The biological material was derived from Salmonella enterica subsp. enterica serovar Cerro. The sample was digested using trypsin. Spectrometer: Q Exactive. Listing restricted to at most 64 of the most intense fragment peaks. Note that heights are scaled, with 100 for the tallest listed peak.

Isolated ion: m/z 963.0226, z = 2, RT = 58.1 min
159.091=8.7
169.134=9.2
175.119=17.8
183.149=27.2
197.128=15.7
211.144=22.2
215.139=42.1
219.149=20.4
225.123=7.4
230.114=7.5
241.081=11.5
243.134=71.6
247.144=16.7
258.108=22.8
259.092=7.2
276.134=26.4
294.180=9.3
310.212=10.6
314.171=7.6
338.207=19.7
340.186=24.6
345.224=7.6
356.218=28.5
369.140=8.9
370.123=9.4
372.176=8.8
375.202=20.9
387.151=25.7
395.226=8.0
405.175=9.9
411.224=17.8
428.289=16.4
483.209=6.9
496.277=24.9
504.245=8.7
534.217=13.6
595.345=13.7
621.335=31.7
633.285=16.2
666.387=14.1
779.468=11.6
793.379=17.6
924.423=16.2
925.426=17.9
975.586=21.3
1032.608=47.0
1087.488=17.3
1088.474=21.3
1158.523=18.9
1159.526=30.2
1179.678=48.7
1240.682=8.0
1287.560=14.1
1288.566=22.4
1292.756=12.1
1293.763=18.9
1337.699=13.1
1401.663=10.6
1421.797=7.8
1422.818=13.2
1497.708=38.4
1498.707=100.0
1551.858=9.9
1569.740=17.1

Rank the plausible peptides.
1) VFQEEIFGPVLAVTTFK: very high

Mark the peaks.
294.180 = y2; 395.226 = y3; 496.277 = y4; 595.345 = y5; 666.387 = y6; 779.468 = y7; 975.586 = y9; 1032.608 = y10; 1179.678 = y11; 1292.756 = y12; 1421.797 = y13; 247.144 = b2; 375.202 = b3; 504.245 = b4; 633.285 = b5; 219.149 = a2; 310.212 = int PVL; 369.140 = int QEE-H2O; 372.176 = int EEI; 387.151 = int QEE; 405.175 = int FQE; 534.217 = int FQEE; 1293.763 = y12 13C

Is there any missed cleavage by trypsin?
There are none.

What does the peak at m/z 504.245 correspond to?
That peak, m/z 504.245, is b4: the first 4 residues (VFQE), charge 1+.

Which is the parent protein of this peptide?
Aldehyde dehydrogenase (A6E75_02615, A0A2T9Q9B5), residues 404 to 420 (other genes whose proteins hold it: 1).

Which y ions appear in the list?
y2, y3, y4, y5, y6, y7, y9, y10, y11, y12 and y13.